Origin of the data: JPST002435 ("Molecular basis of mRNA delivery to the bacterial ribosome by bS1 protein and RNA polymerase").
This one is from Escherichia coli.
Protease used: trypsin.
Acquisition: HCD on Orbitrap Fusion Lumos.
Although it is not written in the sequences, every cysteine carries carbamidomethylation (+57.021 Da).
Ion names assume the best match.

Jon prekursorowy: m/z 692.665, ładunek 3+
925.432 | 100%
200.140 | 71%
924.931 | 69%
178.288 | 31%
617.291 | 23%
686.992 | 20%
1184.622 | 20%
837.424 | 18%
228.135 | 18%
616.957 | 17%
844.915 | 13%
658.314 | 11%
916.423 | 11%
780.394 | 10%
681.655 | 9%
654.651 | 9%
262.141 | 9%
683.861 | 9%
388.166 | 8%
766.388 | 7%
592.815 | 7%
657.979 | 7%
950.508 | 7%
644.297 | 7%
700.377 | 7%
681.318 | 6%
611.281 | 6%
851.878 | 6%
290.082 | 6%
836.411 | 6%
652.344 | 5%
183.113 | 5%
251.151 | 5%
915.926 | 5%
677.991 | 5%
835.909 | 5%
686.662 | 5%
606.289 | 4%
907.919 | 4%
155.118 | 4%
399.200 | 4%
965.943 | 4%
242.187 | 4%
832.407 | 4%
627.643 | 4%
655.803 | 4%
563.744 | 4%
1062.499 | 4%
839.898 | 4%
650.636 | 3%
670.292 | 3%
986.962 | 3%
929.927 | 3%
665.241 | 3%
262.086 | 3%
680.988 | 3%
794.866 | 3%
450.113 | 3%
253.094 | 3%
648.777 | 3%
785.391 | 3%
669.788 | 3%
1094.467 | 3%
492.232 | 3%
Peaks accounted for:
- 262.14: y2 +DK
- 399.20: y3 +H
- 652.34: y6 +GPV
- 766.39: y7 +N
- 837.42: y8 +A
- 950.51: y9 +I
- 1184.62: y11 +PH
- 592.82: y11++
- 700.38: y13++ +SK
- 780.39: y14++ +C
- 844.92: y15++ +E
- 924.93: y16++ +C
- 616.96: y16+++
- 654.65: y17+++ +I
- 228.14: b2 +NI
- 388.17: b3 +C
- 563.74: b9++
- 655.80: b11++ +IA
- 835.91: y15-H2O++
- 915.93: y16-H2O++
- 916.42: y16-NH3++
- 611.28: b10-H2O++
- 200.14: a2
- 686.66: parent-H2O+++
- 686.99: parent-NH3+++
- 251.15: int HI
- 253.09: int HD
- 262.09: int CE-CO
- 290.08: int CE
- 450.11: int CEC
- 617.29: y16+++ isotope
- 836.41: y15-H2O++ isotope
- 925.43: y16++ isotope
Leading candidate: NICECSKPHIANGPVHDK - secure, 99%
Modified residues: only the fixed ones
Molecular formula: C86H138N28O28S2
Calculated mass: 2074.9677 Da
Matched intensity: 75%
Species: Escherichia coli
Measured neutral mass: 2074.973 Da
Order not fixed by the main ion series: S6-K7, P8-H9, G13-V15, D17-K18